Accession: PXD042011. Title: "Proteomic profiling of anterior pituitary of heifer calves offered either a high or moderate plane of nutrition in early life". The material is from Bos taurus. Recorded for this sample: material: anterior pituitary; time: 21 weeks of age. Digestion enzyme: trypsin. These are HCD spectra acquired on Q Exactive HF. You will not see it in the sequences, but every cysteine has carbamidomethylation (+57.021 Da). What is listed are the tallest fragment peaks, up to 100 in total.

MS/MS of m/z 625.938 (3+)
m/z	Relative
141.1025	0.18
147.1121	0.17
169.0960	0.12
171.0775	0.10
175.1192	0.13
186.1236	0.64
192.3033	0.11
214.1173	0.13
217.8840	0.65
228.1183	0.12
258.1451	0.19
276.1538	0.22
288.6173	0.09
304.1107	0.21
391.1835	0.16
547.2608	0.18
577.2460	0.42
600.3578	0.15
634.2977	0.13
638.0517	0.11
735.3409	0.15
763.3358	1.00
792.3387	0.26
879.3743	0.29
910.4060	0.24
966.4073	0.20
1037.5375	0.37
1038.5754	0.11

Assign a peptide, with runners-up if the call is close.
- RFQDSEFSSSQGEDEK, secure, 99%

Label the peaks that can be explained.
147.1121 [y1]; 276.1538 [y2]; 391.1835 [y3]; 577.2460 [y5]; 792.3387 [y7]; 879.3743 [y8]; 966.4073 [y9]; 547.2608 [b4]; 634.2977 [b5]; 763.3358 [b6]; 910.4060 [b7]; 258.1451 [y2-H2O]; 735.3409 [a6]

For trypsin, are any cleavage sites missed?
1, on the C-terminal side of R1.

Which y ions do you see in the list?
y1, y2, y3, y5, y7, y8 and y9.